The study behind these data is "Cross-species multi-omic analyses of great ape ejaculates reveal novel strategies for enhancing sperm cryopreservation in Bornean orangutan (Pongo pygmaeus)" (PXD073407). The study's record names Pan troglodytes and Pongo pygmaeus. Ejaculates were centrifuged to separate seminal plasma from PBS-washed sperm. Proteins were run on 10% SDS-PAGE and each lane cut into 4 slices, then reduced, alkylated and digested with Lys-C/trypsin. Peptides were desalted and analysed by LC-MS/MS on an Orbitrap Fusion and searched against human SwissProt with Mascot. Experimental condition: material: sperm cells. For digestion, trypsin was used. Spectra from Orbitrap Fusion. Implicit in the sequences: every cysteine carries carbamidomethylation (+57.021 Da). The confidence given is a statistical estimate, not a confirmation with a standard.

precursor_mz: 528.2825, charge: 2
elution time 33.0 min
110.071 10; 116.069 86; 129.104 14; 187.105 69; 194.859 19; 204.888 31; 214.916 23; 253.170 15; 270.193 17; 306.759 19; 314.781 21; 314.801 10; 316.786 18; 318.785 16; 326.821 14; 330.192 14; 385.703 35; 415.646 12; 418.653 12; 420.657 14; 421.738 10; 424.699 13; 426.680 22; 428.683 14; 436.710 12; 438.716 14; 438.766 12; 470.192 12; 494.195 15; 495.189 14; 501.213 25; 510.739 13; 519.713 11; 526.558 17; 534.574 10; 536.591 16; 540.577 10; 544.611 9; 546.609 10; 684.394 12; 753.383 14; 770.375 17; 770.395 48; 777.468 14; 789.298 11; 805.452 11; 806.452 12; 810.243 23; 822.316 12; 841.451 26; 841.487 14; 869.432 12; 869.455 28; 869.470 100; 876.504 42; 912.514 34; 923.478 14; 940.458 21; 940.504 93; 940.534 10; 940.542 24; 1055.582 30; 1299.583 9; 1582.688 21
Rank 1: LRPM(+15.99)QQVAP
How sure: 0.95
Molecular formula: C45H78N14O13S; Calculated monoisotopic mass: 1054.5594 Da; Error: -8.4 ppm; Explained intensity: 43%; Peptide ends: one end was not made by the enzyme; Order not fixed by the main ion series: L1-R2, P3-Q6
Assignments: 116.069 [y1], 187.105 [y2], 270.193 [b2], 770.395 [b6], 385.703 [b6 2+], 869.470 [b7], 940.504 [b8], 253.170 [b2-NH3], 753.383 [b6-NH3], 876.504 [b8-CH4SO], 923.478 [b8-NH3], 912.514 [a8], 501.213 [int. PM(+15.99)QQ]